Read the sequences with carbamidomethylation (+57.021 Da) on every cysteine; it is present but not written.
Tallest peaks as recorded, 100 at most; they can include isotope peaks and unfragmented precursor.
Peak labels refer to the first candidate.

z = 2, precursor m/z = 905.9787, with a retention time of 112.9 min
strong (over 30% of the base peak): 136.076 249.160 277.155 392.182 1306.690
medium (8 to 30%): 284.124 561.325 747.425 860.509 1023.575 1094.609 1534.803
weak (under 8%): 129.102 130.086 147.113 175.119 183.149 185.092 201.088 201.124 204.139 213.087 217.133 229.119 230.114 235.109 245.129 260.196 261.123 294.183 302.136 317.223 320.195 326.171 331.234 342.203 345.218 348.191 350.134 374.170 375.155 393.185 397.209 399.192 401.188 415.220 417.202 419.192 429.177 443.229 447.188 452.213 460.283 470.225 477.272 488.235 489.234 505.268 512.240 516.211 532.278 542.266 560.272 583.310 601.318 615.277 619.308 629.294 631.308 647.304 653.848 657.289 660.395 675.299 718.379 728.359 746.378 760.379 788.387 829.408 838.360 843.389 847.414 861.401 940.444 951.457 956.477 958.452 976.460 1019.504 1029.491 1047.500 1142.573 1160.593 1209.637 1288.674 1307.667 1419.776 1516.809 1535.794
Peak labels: 147.113 is y1 | 260.196 is y2 | 331.234 is y3 | 561.325 is y5 | 660.395 is y6 | 747.425 is y7 | 860.509 is y8 | 1023.575 is y9 | 1094.609 is y10 | 1209.637 is y11 | 1306.690 is y12 | 653.848 is y12^2 | 1419.776 is y13 | 1534.803 is y14 | 277.155 is b2 | 392.182 is b3 | 505.268 is b4 | 788.387 is b7 | 129.102 is y1-18 | 130.086 is y1-17 | 1288.674 is y12-18 | 374.170 is b3-18 | 249.160 is a2 | 477.272 is a4 | 185.092 is internal-PD-28 | 201.088 is internal-EA | 201.124 is internal-LS | 213.087 is internal-PD | 229.119 is internal-ID | 235.109 is internal-AY | 284.124 is internal-PDA | 302.136 is internal-TEA | 326.171 is internal-DLP | 342.203 is internal-IDL | 348.191 is internal-AYL | 350.134 is internal-DAY | 397.209 is internal-LPDA | 415.220 is internal-TEAI | 417.202 is internal-SVTE | 447.188 is internal-PDAY | 560.272 is internal-PDAYL | 647.304 is internal-PDAYLS | 136.076 is imm(Y) | 393.185 is b3 isotope | 1535.794 is y14 isotope
Proposed sequence: YIDLPDAYLSVTEAIK
Conf.: toss-up, 50%
Other contenders: YIDLPDAYLSVTEALK - toss-up, 50%
Measured neutral mass: 1809.943 Da

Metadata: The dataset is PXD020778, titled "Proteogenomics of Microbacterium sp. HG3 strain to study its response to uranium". Sample origin: Microbacterium sp. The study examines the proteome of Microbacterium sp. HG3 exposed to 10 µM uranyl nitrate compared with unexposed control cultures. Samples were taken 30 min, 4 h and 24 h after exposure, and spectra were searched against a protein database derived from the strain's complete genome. Digestion enzyme: trypsin. For these measurements the instrument was Q Exactive HF.